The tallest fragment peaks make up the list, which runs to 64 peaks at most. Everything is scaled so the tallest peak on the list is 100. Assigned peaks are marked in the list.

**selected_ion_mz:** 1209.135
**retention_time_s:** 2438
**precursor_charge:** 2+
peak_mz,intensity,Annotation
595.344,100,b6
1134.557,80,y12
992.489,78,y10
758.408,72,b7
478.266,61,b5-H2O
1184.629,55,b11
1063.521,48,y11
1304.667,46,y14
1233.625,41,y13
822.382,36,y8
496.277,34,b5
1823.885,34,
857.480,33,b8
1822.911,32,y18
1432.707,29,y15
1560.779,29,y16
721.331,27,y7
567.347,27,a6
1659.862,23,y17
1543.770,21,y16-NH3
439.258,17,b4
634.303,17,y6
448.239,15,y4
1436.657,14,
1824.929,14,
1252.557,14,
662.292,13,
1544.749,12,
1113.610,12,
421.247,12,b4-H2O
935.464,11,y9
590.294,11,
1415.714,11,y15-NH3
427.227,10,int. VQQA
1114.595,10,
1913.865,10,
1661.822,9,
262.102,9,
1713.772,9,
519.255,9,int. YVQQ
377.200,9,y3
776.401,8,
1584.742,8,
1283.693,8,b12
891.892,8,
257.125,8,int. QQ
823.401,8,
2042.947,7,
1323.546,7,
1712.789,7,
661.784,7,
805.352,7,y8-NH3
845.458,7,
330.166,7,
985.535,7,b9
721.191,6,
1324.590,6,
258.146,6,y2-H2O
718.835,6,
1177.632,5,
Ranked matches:
1. [Gln->pyro-Glu]-QILTGVYVQQAVAAGLTSGEATEK [99%]
Mods: cyclisation to pyroglutamate on the N-terminus | Chemical formula: C106H173N27O37 | Calculated monoisotopic mass: 2416.2486 Da | Intensity explained: 79% | Cleavages seen: 17 of 23 | Protein: Alkaline phosphatase (MXAN_1389, Q1DCH7) | Protein's organism: Myxococcus xanthus | Observed mass: 2416.255 Da | Order not fixed by the main ion series: Q1-T4, G19-E20, T22-K24

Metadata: The sample originates from Myxococcus xanthus DK 1622. Recorded for this sample: strain: DK1622 background; material: cells. Proteolysis: trypsin. The fragmentation method was HCD, and the measurements were made on Orbitrap Exploris 480.